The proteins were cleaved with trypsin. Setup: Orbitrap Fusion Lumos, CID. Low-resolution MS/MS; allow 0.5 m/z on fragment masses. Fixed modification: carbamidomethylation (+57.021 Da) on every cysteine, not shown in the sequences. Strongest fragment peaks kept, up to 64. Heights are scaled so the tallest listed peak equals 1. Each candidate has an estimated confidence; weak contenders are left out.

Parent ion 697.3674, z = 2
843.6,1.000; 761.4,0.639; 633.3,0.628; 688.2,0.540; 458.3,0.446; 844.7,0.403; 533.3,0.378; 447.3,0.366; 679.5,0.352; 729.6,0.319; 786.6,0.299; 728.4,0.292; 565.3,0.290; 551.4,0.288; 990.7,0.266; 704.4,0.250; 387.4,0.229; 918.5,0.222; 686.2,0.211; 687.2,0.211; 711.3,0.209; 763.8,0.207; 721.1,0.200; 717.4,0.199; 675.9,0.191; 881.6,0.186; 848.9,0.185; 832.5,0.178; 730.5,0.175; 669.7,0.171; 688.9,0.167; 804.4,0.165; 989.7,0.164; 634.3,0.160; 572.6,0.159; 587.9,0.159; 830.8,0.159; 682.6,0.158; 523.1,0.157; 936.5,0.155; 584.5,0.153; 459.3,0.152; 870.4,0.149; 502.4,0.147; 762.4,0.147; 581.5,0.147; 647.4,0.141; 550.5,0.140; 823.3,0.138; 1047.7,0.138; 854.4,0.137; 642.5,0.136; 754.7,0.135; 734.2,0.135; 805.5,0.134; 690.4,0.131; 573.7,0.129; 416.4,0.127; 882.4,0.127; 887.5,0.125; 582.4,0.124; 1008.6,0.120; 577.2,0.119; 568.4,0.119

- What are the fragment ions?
  387.4 → y3 +LVR
458.3 → y4 +A
642.5 → y6 +AI
729.6 → y7 +S
786.6 → y8 +G
843.6 → y9 +G
990.7 → y10 +F
1047.7 → y11 +G
581.5 → y13++ +GG
551.4 → b6
823.3 → b10
936.5 → b11 +I
533.3 → b6-H2O
647.4 → b8-H2O
918.5 → b11-H2O
688.2 → precursor-H2O++
459.3 → y4 13C
730.5 → y7 13C
844.7 → y9 13C

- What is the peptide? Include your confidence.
  MTGGGFGGSAIALVR [near certain, 99%]

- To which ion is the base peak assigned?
  m/z: 843.6 | Ion: y9 | Description: the last 9 residues (GGSAIALVR), charge 1+

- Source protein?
  Galactokinase (H641_04738, U1EZ08), residues 367 to 381.

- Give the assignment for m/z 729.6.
  m/z 729.6 is assigned as y7, that is, the last 7 residues (SAIALVR), charge 1+.

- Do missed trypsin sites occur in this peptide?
  Count: 0.